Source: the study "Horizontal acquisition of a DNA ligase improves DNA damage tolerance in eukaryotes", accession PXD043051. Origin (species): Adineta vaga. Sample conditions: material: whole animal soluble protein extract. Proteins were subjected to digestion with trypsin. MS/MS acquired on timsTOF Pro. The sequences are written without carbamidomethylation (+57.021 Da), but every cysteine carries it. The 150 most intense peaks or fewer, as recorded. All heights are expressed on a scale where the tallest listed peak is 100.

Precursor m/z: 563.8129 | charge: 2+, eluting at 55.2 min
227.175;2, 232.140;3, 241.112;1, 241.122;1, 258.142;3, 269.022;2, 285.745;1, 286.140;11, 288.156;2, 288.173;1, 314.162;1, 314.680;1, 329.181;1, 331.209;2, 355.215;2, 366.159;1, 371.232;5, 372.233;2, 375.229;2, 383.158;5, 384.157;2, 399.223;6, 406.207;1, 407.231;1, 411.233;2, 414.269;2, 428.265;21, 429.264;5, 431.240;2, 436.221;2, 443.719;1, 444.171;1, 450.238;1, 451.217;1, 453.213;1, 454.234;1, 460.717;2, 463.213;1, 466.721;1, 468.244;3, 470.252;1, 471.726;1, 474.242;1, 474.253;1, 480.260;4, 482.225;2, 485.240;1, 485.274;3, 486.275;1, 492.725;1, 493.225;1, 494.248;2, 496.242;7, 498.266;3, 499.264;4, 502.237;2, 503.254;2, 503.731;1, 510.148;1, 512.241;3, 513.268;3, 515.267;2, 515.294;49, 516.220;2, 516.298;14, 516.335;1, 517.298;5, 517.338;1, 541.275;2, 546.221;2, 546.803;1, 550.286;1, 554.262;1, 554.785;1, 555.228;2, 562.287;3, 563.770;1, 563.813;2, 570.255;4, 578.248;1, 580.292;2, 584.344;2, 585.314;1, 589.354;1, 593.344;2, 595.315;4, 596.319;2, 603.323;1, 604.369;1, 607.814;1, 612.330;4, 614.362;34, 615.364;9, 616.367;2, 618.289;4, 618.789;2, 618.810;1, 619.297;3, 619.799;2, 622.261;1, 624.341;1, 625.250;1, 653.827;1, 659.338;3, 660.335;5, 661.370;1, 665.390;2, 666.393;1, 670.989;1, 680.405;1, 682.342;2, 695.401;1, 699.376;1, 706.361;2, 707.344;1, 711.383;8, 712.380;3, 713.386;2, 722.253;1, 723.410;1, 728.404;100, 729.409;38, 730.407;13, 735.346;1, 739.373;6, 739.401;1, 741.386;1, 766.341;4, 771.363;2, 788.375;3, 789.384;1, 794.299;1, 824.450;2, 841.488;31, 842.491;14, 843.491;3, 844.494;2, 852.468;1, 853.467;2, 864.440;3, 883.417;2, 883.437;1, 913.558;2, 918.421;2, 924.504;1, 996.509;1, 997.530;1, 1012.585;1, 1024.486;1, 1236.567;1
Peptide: N[+0.9840]GLINVSPVGR, 90%
Modifications: deamidation on N1 | Monoisotopic mass: 1125.6142 Da | Mass error: -2.6 ppm | Share of listed intensity explained: 65% | Cleavages seen: 7 of 10 | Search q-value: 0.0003 | Observed mass: 1125.611 Da
Identified fragments:
* 227.18 = int. LI
* 232.14 = y2
* 258.14 = a3
* 286.14 = b3
* 331.21 = y3
* 399.22 = b4
* 411.23 = y4-NH3
* 428.27 = y4
* 485.27 = a5
* 486.28 = a5 isotope
* 496.24 = b5-NH3
* 498.27 = y5-NH3
* 513.27 = b5
* 515.29 = y5
* 516.30 = y5 isotope
* 517.30 = y5 2nd isotope
* 563.81 = precursor++
* 584.34 = a6
* 595.32 = b6-NH3
* 596.32 = b6-NH3 isotope
* 612.33 = b6
* 614.36 = y6
* 615.36 = y6 isotope
* 616.37 = y6 2nd isotope
* 682.34 = b7-NH3
* 699.38 = b7
* 711.38 = y7-NH3
* 728.40 = y7
* 729.41 = y7 isotope
* 730.41 = y7 2nd isotope
* 841.49 = y8
* 842.49 = y8 isotope
* 843.49 = y8 2nd isotope
* 844.49 = y8 3rd isotope